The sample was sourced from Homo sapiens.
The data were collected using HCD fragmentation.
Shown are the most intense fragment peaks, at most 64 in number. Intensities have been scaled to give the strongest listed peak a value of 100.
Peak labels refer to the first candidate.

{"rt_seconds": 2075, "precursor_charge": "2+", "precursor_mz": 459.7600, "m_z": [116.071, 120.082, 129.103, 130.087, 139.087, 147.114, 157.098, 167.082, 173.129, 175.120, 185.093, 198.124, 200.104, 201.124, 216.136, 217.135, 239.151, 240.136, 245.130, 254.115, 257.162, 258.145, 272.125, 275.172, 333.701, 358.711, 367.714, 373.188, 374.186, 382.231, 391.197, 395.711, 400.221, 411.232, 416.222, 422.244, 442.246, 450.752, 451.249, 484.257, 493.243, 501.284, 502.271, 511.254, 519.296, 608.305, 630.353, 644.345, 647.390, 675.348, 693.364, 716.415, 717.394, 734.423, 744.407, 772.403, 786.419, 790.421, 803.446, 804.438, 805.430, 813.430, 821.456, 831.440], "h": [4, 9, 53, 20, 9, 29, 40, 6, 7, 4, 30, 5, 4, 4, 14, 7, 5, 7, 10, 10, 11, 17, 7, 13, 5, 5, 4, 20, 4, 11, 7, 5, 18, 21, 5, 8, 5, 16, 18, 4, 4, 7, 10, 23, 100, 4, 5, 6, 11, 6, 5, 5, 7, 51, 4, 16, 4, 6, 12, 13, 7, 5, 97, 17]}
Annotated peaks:
ion	m/z
y4	519.296
y7	821.456
y1-18	129.103
y6	734.423
a2	157.098
b2	185.093
y1	147.114
y7(2+)	411.232
y1-17	130.087
int(PFQ)	373.188
parent-17(2+)	451.249
b4	400.221
y2-17	258.145
parent-18(2+)	450.752
b7	772.403
int(SK)	216.136
y2	275.172
y7-18	803.446
y2-18	257.162
y5	647.390
b3-18	254.115
y4-17	502.271
int(PF)	245.130
immonium F	120.082
y3	422.244
b3	272.125
y4-18	501.284
int(PF-28)	217.135
b5-18(2+)	240.136
y6-17	717.394
b6	644.345
b2-18	167.082
int(SK-18)	198.124
y6-18(2+)	358.711
y6-18	716.415
y6(2+)	367.714
a7	744.407
Call: PSSKPFQK (firm)
Modified residues: none
Molecular formula: C42H67N11O12
Theoretical neutral mass: 917.4971 Da
Error: +9.1 ppm
Matched intensity: 80%
Cleavages seen: 7 of 7
Protein: Spermatid perinuclear RNA-binding protein (STRBP, Q96SI9)
Protein positions: 332-339
Species: Homo sapiens
Measured neutral mass: 917.505 Da
Residues whose order the peaks leave open: none